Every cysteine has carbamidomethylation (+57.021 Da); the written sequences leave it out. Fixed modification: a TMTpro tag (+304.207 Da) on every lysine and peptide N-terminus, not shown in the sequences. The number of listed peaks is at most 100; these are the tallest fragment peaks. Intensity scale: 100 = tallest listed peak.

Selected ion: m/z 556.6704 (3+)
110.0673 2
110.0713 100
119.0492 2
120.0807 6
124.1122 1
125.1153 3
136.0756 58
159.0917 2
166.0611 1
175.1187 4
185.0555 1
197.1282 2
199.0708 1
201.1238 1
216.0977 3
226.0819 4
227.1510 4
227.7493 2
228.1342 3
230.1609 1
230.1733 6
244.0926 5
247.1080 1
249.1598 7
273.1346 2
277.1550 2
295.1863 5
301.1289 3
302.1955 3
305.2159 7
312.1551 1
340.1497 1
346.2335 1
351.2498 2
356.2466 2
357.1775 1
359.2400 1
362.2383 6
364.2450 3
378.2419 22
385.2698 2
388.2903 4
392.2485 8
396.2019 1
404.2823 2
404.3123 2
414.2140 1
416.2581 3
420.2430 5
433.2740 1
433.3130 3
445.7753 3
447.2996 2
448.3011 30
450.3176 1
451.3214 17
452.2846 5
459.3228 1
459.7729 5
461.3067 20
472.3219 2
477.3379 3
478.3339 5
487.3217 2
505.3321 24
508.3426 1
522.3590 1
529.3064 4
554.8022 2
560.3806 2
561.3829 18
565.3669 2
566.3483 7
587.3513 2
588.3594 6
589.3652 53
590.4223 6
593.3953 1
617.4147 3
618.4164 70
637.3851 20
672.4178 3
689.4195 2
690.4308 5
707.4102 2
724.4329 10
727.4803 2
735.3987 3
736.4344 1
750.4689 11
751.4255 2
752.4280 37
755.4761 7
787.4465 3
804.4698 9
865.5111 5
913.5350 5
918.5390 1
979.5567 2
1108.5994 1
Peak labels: 451.3214 y1 +K; 566.3483 y2 +D; 637.3851 y3 +A; 750.4689 y4 +I; 913.5350 y5 +Y; 392.2485 b1 +S; 505.3321 b2 +I; 618.4164 b3 +L; 755.4761 b4 +H; 378.2419 b4++; 918.5390 b5 +Y; 459.7729 b5++; 433.3130 y1-H2O; 487.3217 b2-H2O; 477.3379 a2; 590.4223 a3; 727.4803 a4; 249.1598 internal-YI-CO; 273.1346 internal-HY-CO; 277.1550 internal-YI; 301.1289 internal-HY; 414.2140 internal-LHY; 110.0713 H immonium; 136.0756 Y immonium; 305.2159 whole tag
Likeliest peptide: SILHYIADK (very strong)
Modifications: only the fixed ones
Calculated monoisotopic mass: 1666.9903 Da
Mass error: -0.6 ppm
Backbone bonds with an ion: 8 of 8
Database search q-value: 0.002

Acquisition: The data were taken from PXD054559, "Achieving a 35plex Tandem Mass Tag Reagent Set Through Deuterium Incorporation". Species sampled: Homo sapiens. Conditions of this sample: material: cells. Proteins were cut into peptides with trypsin. Fragmentation type: HCD.